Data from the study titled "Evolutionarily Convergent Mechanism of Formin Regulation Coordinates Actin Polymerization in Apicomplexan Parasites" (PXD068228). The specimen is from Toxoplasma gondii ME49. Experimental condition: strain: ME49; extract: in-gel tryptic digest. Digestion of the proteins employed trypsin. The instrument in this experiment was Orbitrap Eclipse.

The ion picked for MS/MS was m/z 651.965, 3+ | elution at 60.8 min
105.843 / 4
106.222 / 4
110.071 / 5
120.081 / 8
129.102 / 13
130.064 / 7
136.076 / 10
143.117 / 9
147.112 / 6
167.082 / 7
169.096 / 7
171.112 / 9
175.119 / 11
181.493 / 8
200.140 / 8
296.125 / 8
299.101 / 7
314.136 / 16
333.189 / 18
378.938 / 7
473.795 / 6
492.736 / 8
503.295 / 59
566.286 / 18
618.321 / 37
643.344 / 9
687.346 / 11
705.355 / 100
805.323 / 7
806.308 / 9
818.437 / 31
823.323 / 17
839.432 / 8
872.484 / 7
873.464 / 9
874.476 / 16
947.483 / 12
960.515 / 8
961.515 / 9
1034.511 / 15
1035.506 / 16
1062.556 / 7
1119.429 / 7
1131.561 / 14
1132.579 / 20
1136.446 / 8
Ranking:
1) GGDNYSSAAPSEISDGLTGR (90%)
Modified residues: none
Bond coverage: 9 of 19
Protein: Uncharacterized protein (TGME49_250820, A0A125YIE5)
Protein's organism: Toxoplasma gondii
Neutral mass: 1952.873 Da
Stretches of unproven order: G1-A9, G16-L17, T18-G19
Peak assignments: {"y1": 175.12, "y3": 333.19, "y5": 503.30, "y6": 618.32, "y7": 705.36, "y8": 818.44, "y9": 947.48, "y10": 1034.51, "y11": 1131.56, "y11^2": 566.29, "b9": 823.32, "b12": 1136.45, "y7-H2O": 687.35, "b12-NH3": 1119.43, "int. GL-CO": 143.12, "int. AP": 169.10, "int. GL": 171.11, "int. PSE-H2O": 296.13, "int. PSE": 314.14, "imm Y": 136.08, "y10 M+1": 1035.51}